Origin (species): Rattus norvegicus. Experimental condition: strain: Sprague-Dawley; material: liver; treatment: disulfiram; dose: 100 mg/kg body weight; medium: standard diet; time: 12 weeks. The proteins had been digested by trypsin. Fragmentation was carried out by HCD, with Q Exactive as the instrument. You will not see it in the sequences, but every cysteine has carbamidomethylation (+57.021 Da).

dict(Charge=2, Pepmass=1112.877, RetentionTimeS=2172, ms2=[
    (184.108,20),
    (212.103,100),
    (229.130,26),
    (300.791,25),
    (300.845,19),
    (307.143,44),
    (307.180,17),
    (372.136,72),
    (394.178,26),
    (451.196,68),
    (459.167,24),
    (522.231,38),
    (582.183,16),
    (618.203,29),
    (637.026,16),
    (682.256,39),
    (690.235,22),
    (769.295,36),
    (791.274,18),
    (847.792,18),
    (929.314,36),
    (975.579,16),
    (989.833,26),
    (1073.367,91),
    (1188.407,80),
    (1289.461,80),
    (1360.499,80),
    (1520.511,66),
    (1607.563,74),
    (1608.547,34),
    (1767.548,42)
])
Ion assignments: 184.108 = internal-PN-CO | 212.103 = internal-PN | 307.143 = y2 | 394.178 = y3 | 451.196 = y4 | 459.167 = internal-PNCS | 522.231 = y5 | 618.203 = b5 | 682.256 = y6 | 690.235 = internal-PNCSCA | 769.295 = y7 | 929.314 = y8 | 989.833 = y18(2+) | 1073.367 = y10 | 1188.407 = y11 | 1289.461 = y12 | 1360.499 = y13 | 1520.511 = y14 | 1607.563 = y15
Interpretation: MDPNCSCATDGSCSCAGSCK (0.99)
Monoisotopic mass: 2223.7418 Da
Matched intensity: 75%
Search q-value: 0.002
Precursor neutral mass: 2223.739 Da